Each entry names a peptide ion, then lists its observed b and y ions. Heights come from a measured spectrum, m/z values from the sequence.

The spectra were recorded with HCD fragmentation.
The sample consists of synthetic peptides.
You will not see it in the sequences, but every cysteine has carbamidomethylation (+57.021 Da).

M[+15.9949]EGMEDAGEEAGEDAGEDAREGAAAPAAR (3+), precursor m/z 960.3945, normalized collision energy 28
175.119: 79 = y1 | 277.085: 373 = b2 | 334.107: 446 = b3 | 414.246: 68 = y4 | 465.147: 122 = b4 |
485.283: 35 = y5 | 520.783: 372 = y11²⁺ | 556.320: 29 = y6 | 578.297: 94 = y12²⁺ | 594.190: 108 = b5 |
642.818: 18 = y13²⁺ | 671.329: 113 = y14²⁺ | 684.379: 55 = y8 | 706.847: 548 = y15²⁺ | 709.217: 79 = b6 |
764.361: 214 = y16²⁺ | 780.254: 50 = b7 | 813.421: 27 = y9 | 828.882: 81 = y17²⁺ | 837.275: 22 = b8 |
857.393: 522 = y18²⁺ | 892.912: 554 = y19²⁺ | 957.433: 511 = y20²⁺ | 966.318: 23 = b9 | 1021.954: 268 = y21²⁺ |
1040.560: 110 = y11 | 1050.465: 999 = y22²⁺ | 1085.983: 639 = y23²⁺ | 1095.360: 18 = b10 | 1143.497: 537 = y24²⁺ |
1208.018: 477 = y25²⁺ | 1273.538: 156 = y26²⁺ | 1302.049: 345 = y27²⁺ | 1366.570: 31 = y28²⁺ | 1412.688: 29 = y15

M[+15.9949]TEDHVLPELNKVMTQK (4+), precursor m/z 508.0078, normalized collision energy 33
147.113: 427 = y1 | 275.171: 100 = y2 | 315.613: 36 = b5²⁺ | 376.219: 142 = y3 | 396.553: 163 = y10³⁺ |
424.737: 38 = y7²⁺ | 481.279: 156 = y8²⁺ | 493.160: 103 = b4 | 507.260: 409 = y4 | 545.800: 108 = y9²⁺ |
594.326: 999 = y10²⁺ | 606.328: 324 = y5 | 630.219: 189 = b5 | 650.868: 113 = y11²⁺ | 729.287: 93 = b6 |
734.423: 56 = y6 | 842.371: 105 = b7 | 848.466: 125 = y7 | 961.550: 124 = y8 | 1090.593: 39 = y9

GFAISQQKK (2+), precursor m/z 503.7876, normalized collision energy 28
147.113: 819 = y1 | 205.097: 310 = b2 | 275.208: 601 = y2 | 276.134: 756 = b3 | 366.224: 433 = y6²⁺ |
401.743: 759 = y7²⁺ | 618.357: 999 = y5 | 802.478: 873 = y7

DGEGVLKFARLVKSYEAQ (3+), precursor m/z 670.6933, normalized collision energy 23
147.076: 892 = y1 | 173.056: 60 = b2 | 218.114: 264 = y2 | 302.098: 141 = b3 | 359.120: 65 = b4 |
458.188: 98 = b5 | 537.291: 48 = b10²⁺ | 571.272: 39 = b6 | 643.367: 130 = b12²⁺ | 656.356: 351 = y11²⁺ |
707.414: 70 = b13²⁺ | 720.404: 232 = y12²⁺ | 776.946: 412 = y13²⁺ | 826.480: 64 = y14²⁺ | 832.462: 118 = b15²⁺ |
854.991: 422 = y15²⁺ | 896.983: 445 = b16²⁺ | 919.512: 42 = y16²⁺ | 932.502: 999 = b17²⁺

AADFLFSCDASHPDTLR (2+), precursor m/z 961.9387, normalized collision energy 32
258.108: 550 = b3 | 389.251: 353 = y3 | 405.177: 318 = b4 | 518.261: 306 = b5 | 601.330: 999 = y5 |
703.312: 270 = y12²⁺ | 738.389: 222 = y6 | 833.388: 225 = y14²⁺ | 1011.485: 352 = y9 | 1258.548: 775 = y11 |
1322.547: 187 = b12 | 1405.616: 705 = y12

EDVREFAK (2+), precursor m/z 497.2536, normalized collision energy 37
147.113: 931 = y1 | 218.150: 336 = y2 | 245.077: 124 = b2 | 315.148: 11 = b5²⁺ | 325.685: 15 = y5²⁺ |
344.145: 14 = b3 | 365.218: 110 = y3 | 375.219: 999 = y6²⁺ | 388.682: 5 = b6²⁺ | 432.732: 77 = y7²⁺ |
494.261: 66 = y4 | 500.246: 163 = b4 | 629.289: 376 = b5 | 650.362: 109 = y5 | 749.430: 135 = y6 |
776.357: 407 = b6 | 847.394: 335 = b7 | 864.457: 146 = y7

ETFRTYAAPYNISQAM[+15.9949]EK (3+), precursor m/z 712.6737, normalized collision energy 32
147.113: 234 = y1 | 231.098: 60 = b2 | 423.191: 103 = y3 | 435.211: 44 = b7²⁺ | 470.730: 55 = b8²⁺ |
494.228: 140 = y4 | 519.256: 102 = b9²⁺ | 598.784: 160 = y10²⁺ | 622.286: 124 = y5 | 634.303: 42 = y11²⁺ |
709.319: 660 = y6 | 714.351: 116 = b12²⁺ | 798.378: 64 = b6 | 821.897: 173 = b14²⁺ | 822.403: 172 = y7 |
869.415: 257 = b7 | 936.445: 202 = y8 | 940.452: 999 = b8 | 1099.509: 87 = y9 | 1200.568: 119 = b10 |
1314.611: 127 = b11

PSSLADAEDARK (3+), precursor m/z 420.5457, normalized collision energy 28
147.113: 156 = y1 | 185.092: 194 = b2 | 187.629: 116 = y3²⁺ | 245.143: 94 = y4²⁺ | 272.124: 97 = b3 |
309.664: 99 = y5²⁺ | 345.182: 465 = y6²⁺ | 374.251: 323 = y3 | 385.208: 227 = b4 | 402.696: 177 = y7²⁺ |
438.215: 277 = y8²⁺ | 456.245: 170 = b5 | 489.278: 647 = y4 | 494.757: 231 = y9²⁺ | 538.273: 362 = y10²⁺ |
571.272: 551 = b6 | 581.789: 999 = y11²⁺ | 618.321: 460 = y5 | 642.309: 69 = b7 | 689.358: 293 = y6 |
804.385: 377 = y7 | 875.422: 340 = y8

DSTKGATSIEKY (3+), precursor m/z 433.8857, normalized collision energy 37
182.081: 377 = y1 | 203.066: 203 = b2 | 276.655: 47 = y4²⁺ | 310.176: 999 = y2 | 432.209: 29 = b4 |
439.219: 514 = y3 | 489.230: 230 = b5 | 552.303: 181 = y4 | 560.267: 239 = b6 | 639.335: 166 = y5 |
661.315: 54 = b7 | 868.441: 75 = y8

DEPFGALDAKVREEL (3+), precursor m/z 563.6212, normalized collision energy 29
132.102: 21 = y1 | 245.077: 339 = b2 | 261.145: 2 = y2 | 342.130: 18 = b3 | 387.229: 25 = y6²⁺ |
390.187: 2 = y3 | 422.748: 439 = y7²⁺ | 480.261: 29 = y8²⁺ | 536.803: 50 = y9²⁺ | 546.288: 47 = y4 |
572.322: 45 = y10²⁺ | 600.833: 517 = y11²⁺ | 645.357: 98 = y5 | 674.367: 470 = y12²⁺ | 722.893: 999 = y13²⁺ |
773.452: 34 = y6 | 844.489: 51 = y7 | 959.516: 57 = y8 | 1072.600: 32 = y9 | 1143.637: 9 = y10 |
1200.658: 36 = y11 | 1347.727: 10 = y12

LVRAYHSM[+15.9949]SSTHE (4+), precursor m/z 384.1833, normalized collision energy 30
148.060: 325 = y1 | 285.119: 567 = y2 | 370.714: 329 = b6²⁺ | 386.167: 292 = y3 | 414.230: 351 = b7²⁺ |
473.199: 211 = y4 | 474.214: 999 = y12³⁺ | 487.747: 101 = b8²⁺ | 560.231: 494 = y5 | 583.233: 57 = y10²⁺ |
603.361: 128 = b5 | 707.266: 57 = y6 | 740.420: 67 = b6 | 794.299: 66 = y7

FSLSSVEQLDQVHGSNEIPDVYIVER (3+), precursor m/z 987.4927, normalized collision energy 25
175.119: 160 = y1 | 235.108: 295 = b2 | 304.162: 30 = y2 | 348.192: 134 = b3 | 403.230: 50 = y3 |
435.224: 178 = b4 | 495.766: 194 = y8²⁺ | 516.314: 67 = y4 | 522.256: 41 = b5 | 621.324: 75 = b6 |
679.377: 76 = y5 | 750.367: 60 = b7 | 778.446: 153 = y6 | 807.892: 42 = b15²⁺ | 814.407: 145 = y14²⁺ |
863.942: 70 = y15²⁺ | 878.425: 117 = b8 | 893.473: 39 = y7 | 927.971: 116 = y16²⁺ | 929.434: 139 = b17²⁺ |
985.484: 251 = y17²⁺ | 985.976: 492 = b18²⁺ | 990.525: 999 = y8 | 991.509: 725 = b9 | 1042.026: 193 = y18²⁺ |
1103.609: 83 = y9 | 1106.056: 165 = y19²⁺ | 1106.536: 300 = b10 | 1170.577: 372 = y20²⁺ | 1220.111: 154 = y21²⁺ |
1263.627: 181 = y22²⁺ | 1307.143: 180 = y23²⁺ | 1363.685: 49 = y24²⁺ | 1490.749: 71 = y13 | 1627.807: 41 = y14